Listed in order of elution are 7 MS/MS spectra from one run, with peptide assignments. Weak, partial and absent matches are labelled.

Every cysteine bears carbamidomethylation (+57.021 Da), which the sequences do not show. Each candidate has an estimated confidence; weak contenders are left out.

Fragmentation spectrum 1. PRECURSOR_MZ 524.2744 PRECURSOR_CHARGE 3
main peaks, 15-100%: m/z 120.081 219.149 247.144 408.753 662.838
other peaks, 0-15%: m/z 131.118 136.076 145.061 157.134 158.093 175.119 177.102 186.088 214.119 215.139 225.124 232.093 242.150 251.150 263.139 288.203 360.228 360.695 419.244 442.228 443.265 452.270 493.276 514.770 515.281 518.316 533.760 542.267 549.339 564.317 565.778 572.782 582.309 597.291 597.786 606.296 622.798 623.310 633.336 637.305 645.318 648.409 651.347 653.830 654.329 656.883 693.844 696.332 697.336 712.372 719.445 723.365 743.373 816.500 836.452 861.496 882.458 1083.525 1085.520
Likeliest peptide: FVLQSNGKDYMIR
P(correct): 0.99
Alternative assignments: none found
Elemental formula: C70H111N19O20S
Annotation:
- imm F, 120.081
- imm Y, 136.076
- y1-NH3, 158.093
- y1, 175.119
- a2, 219.149
- int LQ, 242.150
- b2, 247.144
- y2, 288.203
- b3, 360.228
- y3, 419.244
- y11^3, 442.228
- y9^2, 542.267
- y4, 582.309
- y10-H2O^2, 597.291
- y10-NH3^2, 597.786
- y10^2, 606.296
- y11-H2O^2, 653.830
- y11-NH3^2, 654.329
- y11^2, 662.838
- y5, 697.336
- y12^2, 712.372
- y7, 882.458
- y9, 1083.525

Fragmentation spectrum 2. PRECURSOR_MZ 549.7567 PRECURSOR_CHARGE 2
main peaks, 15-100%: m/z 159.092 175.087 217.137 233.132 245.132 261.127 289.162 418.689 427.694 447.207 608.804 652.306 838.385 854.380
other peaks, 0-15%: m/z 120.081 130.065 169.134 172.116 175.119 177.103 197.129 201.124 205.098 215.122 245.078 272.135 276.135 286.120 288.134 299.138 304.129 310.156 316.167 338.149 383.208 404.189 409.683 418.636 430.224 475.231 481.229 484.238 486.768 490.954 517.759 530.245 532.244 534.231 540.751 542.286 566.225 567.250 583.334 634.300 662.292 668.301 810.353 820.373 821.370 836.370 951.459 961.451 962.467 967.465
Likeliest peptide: M[Oxidation]LWTFDNR
P(correct): 0.85
Alternative assignments: MLW[Oxidation]TFDNR - 0.15
Elemental formula: C49H71N13O14S
Annotation (first sequence):
- imm F, 120.081
- imm W, 159.092
- y1, 175.119
- b2-CH4SO, 197.129
- a2, 233.132
- b2, 261.127
- y2-NH3, 272.135
- y4^2, 276.135
- int WT, 288.134
- y2, 289.162
- b3-CH4SO, 383.208
- y3, 404.189
- b3, 447.207
- prec-CH4SO^2, 517.759
- b4-H2O, 530.245
- y4-NH3, 534.231
- prec-H2O^2, 540.751
- y5-H2O, 634.300
- y5, 652.306
- b6, 810.353
- y6-H2O, 820.373
- y6, 838.385

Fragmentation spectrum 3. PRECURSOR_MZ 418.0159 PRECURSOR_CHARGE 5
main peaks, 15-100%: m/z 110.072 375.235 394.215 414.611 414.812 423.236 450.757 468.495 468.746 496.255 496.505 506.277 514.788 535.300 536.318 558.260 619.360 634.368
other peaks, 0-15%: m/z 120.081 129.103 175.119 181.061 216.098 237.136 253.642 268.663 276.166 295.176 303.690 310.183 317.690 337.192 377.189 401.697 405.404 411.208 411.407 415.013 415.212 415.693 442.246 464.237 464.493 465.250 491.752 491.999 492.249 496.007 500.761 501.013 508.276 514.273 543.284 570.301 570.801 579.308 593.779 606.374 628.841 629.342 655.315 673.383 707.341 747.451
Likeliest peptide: SQDKSFHVEGALNHIFTR
P(correct): 0.99
Alternative assignments: none found
Elemental formula: C92H140N28O28
Annotation:
- imm H, 110.072
- imm F, 120.081
- y1, 175.119
- b2, 216.098
- int HV, 237.136
- y4^2, 268.663
- y2, 276.166
- y5^2, 337.192
- y6^2, 394.215
- prec-NH3^5, 414.611
- prec-NH3^5 M+1, 414.812
- prec-NH3^5 M+2, 415.013
- prec-NH3^5 M+3, 415.212
- b7^2, 415.693
- y3, 423.236
- y7-NH3^2, 442.246
- y7^2, 450.757
- y12^3, 465.250
- y9-NH3^2, 506.277
- y13^3, 514.273
- y9^2, 514.788
- y4, 536.318
- y14^3, 543.284
- b10^2, 558.260
- y10-H2O^2, 570.301
- y10-H2O^2 M+1, 570.801
- y10^2, 579.308
- b11^2, 593.779
- y11^2, 628.841
- y11^2 M+1, 629.342
- y5, 673.383
- b13^2, 707.341

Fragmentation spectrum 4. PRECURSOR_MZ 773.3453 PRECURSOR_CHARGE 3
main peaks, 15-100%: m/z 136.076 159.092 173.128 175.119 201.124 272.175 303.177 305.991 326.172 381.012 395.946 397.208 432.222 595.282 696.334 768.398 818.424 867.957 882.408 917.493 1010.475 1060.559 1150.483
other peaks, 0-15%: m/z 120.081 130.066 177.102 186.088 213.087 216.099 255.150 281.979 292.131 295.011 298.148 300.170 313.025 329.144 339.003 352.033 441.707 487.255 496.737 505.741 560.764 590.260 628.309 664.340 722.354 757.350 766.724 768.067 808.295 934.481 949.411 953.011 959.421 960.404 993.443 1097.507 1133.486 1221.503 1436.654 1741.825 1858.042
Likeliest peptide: WINDVEDSYGQQWTYEQR isolated at M+1
P(correct): 0.90
Alternative assignments: none found
Elemental formula: C103H141N27O35
Annotation:
- imm Y, 136.076
- imm W, 159.092
- y1, 175.119
- int GQ, 186.088
- a2, 272.175
- y4^2, 298.148
- b2, 300.170
- y2, 303.177
- int NDV, 329.144
- y3, 432.222
- y6^2, 441.707
- y7-H2O^2, 496.737
- y7^2, 505.741
- y8-H2O^2, 560.764
- y4, 595.282
- b5, 628.309
- y5, 696.334
- b6, 757.350
- y6, 882.408
- b8, 959.421
- y7-NH3, 993.443
- y7, 1010.475

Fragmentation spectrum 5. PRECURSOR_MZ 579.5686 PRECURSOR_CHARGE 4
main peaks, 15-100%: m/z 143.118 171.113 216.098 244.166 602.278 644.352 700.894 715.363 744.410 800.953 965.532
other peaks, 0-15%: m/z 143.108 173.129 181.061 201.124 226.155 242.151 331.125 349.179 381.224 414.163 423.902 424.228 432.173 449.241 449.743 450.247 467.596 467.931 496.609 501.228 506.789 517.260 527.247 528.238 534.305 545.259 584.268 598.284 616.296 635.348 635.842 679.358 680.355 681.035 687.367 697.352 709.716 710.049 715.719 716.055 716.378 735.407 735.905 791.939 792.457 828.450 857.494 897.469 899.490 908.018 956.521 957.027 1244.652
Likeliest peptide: AVSQDTIISIQFLSRFQHPK
P(correct): 0.99
Alternative assignments: none found
Elemental formula: C105H167N29O30
Annotation:
- a2, 143.118
- b2, 171.113
- int IS-CO, 173.129
- int IS, 201.124
- int SQ, 216.098
- y2-H2O, 226.155
- int IQ, 242.151
- y2, 244.166
- int SQD, 331.125
- y3, 381.224
- int SQDT, 432.173
- y7^2, 450.247
- y11^3, 467.596
- y11^3 M+1, 467.931
- y12^3, 496.609
- b5, 501.228
- y8^2, 506.789
- y13^3, 534.305
- b6-H2O, 584.268
- b6, 602.278
- y10-H2O^2, 635.348
- y10-NH3^2, 635.842
- y10^2, 644.352
- a7, 687.367
- b7-H2O, 697.352
- y11^2, 700.894
- b7, 715.363
- y18^3, 715.719
- y18^3 M+1, 716.055
- y12-H2O^2, 735.407
- y12-H2O^2 M+1, 735.905
- y12^2, 744.410
- y13-H2O^2, 791.939
- y13^2, 800.953
- b8, 828.450
- y14^2, 857.494
- b9-H2O, 897.469
- y7, 899.490
- y15^2, 908.018
- y16-H2O^2, 956.521
- y16-NH3^2, 957.027
- y16^2, 965.532

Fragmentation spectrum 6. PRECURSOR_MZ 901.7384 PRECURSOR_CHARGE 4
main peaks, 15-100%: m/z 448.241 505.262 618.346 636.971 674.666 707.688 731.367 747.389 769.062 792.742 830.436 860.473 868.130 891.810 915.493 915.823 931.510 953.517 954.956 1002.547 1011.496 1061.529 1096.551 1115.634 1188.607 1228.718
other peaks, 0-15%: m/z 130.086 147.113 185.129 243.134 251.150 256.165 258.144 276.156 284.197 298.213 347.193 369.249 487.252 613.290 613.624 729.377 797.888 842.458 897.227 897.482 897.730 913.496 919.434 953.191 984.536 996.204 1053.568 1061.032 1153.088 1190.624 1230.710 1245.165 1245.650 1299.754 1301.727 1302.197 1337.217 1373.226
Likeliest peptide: HLVTM[Oxidation]ATSEHVIMQNEALVALALIAALELGTAEK
P(correct): 0.70
Alternative assignments: HLVTMATSEHVIM[Oxidation]QNEALVALALIAALELGTAEK - 0.30
Annotation (first sequence):
- y1-NH3, 130.086
- y1, 147.113
- int AL, 185.129
- int LE, 243.134
- b2, 251.150
- int ALA, 256.165
- y2-H2O, 258.144
- y2, 276.156
- int ALV, 284.197
- int LAL, 298.213
- y3, 347.193
- int ALAL, 369.249
- y4, 448.241
- y5-H2O, 487.252
- y5, 505.262
- b16^3, 613.290
- b16^3 M+1, 613.624
- y6, 618.346
- b17^3, 636.971
- b18^3, 674.666
- b19^3, 707.688
- y7-H2O, 729.377
- b20^3, 731.367
- y7, 747.389
- b21^3, 769.062
- b22^3, 792.742
- b14^2, 797.888
- b23^3, 830.436
- y8-H2O, 842.458
- y8, 860.473
- b24^3, 868.130
- b25^3, 891.810
- prec-H2O^4, 897.227
- prec-NH3^4, 897.482
- prec-NH3^4 M+1, 897.730
- y9-H2O, 913.496
- b26^3, 915.493
- b26^3 M+1, 915.823
- b16^2, 919.434
- y9, 931.510
- b27^3, 953.191
- b17^2, 954.956
- y10-H2O, 984.536
- b28^3, 996.204
- y10, 1002.547
- b18^2, 1011.496
- b19^2, 1061.032
- b19^2 M+1, 1061.529
- b20^2, 1096.551
- y11, 1115.634
- b21^2, 1153.088
- b22^2, 1188.607
- y12, 1228.718
- y13, 1299.754
- b25^2, 1337.217

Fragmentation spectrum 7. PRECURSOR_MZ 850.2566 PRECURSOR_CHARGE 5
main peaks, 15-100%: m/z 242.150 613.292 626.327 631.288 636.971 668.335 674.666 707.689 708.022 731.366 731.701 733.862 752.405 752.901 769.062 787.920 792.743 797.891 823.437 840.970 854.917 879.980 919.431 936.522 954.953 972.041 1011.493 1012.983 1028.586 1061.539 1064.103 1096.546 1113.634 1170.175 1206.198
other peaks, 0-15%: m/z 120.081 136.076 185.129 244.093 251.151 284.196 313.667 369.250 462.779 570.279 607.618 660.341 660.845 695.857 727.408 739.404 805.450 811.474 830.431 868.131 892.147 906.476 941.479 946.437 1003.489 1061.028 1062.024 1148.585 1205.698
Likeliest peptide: HLVTM[Oxidation]ATSEHVIMQNEALVALALIAALELGTAEKDLESAK
P(correct): 0.80
Alternative assignments: HLVTMATSEHVIM[Oxidation]QNEALVALALIAALELGTAEKDLESAK - 0.10
Annotation (first sequence):
- int AL, 185.129
- int NE, 244.093
- b2, 251.151
- int ALV, 284.196
- int ALAL, 369.250
- b15^3, 570.279
- b16^3, 613.292
- b17^3, 636.971
- b12^2, 668.335
- b18^3, 674.666
- y13^2, 695.857
- b19^3, 707.689
- b19^3 M+1, 708.022
- b20^3, 731.366
- b20^3 M+1, 731.701
- b13^2, 733.862
- y14^2, 752.405
- y14^2 M+1, 752.901
- b21^3, 769.062
- y15^2, 787.920
- b22^3, 792.743
- b14^2, 797.891
- y16^2, 823.437
- b23^3, 830.431
- b15^2, 854.917
- b24^3, 868.131
- y17^2, 879.980
- b16^2, 919.431
- y18^2, 936.522
- b17-NH3^2, 946.437
- b17^2, 954.953
- y19^2, 972.041
- b18^2, 1011.493
- y20^2, 1028.586
- b19^2, 1061.028
- y21^2, 1064.103
- b20^2, 1096.546
- y22^2, 1113.634
- y11, 1148.585
- y23^2, 1170.175
- y24^2, 1205.698
- y24^2 M+1, 1206.198

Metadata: The biological source of the sample is Homo sapiens. Proteins were subjected to digestion with trypsin. Precursor fragmentation: HCD.